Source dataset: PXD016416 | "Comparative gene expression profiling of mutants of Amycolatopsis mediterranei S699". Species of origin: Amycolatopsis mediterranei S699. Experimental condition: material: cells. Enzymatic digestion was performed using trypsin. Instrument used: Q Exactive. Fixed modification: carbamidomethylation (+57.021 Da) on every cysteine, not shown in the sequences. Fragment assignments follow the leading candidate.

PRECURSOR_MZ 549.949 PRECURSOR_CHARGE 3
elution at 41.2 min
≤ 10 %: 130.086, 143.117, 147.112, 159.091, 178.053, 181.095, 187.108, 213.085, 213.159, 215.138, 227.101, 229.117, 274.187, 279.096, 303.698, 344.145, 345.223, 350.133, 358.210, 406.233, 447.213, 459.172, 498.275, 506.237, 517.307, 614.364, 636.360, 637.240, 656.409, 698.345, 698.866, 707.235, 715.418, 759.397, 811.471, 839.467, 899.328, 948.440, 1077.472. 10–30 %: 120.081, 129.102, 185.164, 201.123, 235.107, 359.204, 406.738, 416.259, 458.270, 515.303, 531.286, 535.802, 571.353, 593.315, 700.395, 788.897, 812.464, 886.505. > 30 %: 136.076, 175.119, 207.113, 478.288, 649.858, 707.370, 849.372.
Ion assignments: immonium Y (136.076); y1 (175.119); internal IV-CO (185.164); internal DL-CO (201.123); a2 (207.113); internal IV (213.159); internal DL (229.117); b2 (235.107); internal YD (279.096); internal DLD (344.145); b3 (350.133); internal DLDD (459.172); y8++ (478.288); y4-NH3 (498.275); y4 (515.303); y9++ (535.802); y10++ (593.315); y11++ (649.858); y12++ (707.370); y13++ (788.897); y7-NH3 (839.467)
Interpretation: AYDLDDVEIVPSRR - 99%
Chemical formula: C71H114N20O25 | Monoisotopic mass: 1646.8264 Da | Source protein: Inosine 5-monophosphate dehydrogenase (RAM_03950, A0A9R0NRF6) | Neutral mass: 1646.825 Da